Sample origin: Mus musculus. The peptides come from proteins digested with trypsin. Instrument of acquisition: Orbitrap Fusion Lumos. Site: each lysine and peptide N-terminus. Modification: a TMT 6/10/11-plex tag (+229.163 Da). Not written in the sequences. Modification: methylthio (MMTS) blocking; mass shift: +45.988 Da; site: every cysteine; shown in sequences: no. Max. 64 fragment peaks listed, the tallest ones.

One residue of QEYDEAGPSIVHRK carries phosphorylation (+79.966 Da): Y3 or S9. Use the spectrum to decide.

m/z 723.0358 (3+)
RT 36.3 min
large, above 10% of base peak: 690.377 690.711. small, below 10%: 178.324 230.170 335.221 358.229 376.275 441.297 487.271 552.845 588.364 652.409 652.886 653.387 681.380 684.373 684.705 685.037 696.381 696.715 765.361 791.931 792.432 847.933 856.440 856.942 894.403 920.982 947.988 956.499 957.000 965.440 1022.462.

Placement on S9 fits b4 at 765.361, b5 at 894.403 and b7 at 1022.462; placement on Y3 does not. It is on S9, making the peptide QEYDEAGPS(ph)IVHRK.

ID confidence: 99%
Peak labels:
ion	m/z
y1	376.28
y3 2+	335.22
y5 2+	441.30
b1	358.23
b2	487.27
b4	765.36
b5	894.40
b6	965.44
b7	1022.46
y3-NH3	652.41
y8-H3PO4 2+	552.85
y9-H3PO4 2+	588.36
y10-H3PO4 2+	652.89
y12-H3PO4 2+	791.93
prec-H3PO4 3+	690.38
cleaved tag	230.17
y10-H3PO4 2+ isotope	653.39
y12-H3PO4 2+ isotope	792.43